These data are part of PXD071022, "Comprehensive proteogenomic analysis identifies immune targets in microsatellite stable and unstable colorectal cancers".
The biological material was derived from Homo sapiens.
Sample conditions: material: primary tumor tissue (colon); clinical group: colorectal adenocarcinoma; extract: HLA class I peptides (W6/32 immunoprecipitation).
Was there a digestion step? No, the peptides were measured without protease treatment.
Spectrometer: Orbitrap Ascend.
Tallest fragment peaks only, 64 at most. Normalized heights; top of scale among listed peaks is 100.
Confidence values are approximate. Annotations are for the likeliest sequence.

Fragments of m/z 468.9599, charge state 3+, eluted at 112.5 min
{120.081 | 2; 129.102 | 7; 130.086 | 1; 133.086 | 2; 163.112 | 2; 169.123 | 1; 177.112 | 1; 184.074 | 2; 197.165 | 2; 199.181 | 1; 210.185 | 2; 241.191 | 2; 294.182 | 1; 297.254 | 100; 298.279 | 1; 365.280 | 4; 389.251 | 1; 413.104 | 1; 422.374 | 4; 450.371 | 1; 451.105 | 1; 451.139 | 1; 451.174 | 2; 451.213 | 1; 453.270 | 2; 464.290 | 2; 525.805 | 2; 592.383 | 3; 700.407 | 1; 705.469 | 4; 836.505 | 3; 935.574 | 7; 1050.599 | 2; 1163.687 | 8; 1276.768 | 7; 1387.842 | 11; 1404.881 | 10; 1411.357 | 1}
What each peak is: 294.18 [y2 +FK]; 464.29 [y4 +GL]; 592.38 [y5 +K]; 705.47 [y6 +L]; 836.51 [y7 +M]; 935.57 [y8 +V]; 1050.60 [y9 +D]; 525.81 [y9²⁺]; 1163.69 [y10 +L]; 1276.77 [y11 +I]; 700.41 [b6]; 129.10 [y1-H2O]; 130.09 [y1-NH3]; 453.27 [b4-NH3]; 120.08 [immonium F]
Match: KILDVMLKGLFK
Estimated probability: 0.99
Chemical formula: C67H117N15O15S; Error: +0.3 ppm; Matched intensity: 25%; Cleavages seen: 9 of 11; Organism: Homo sapiens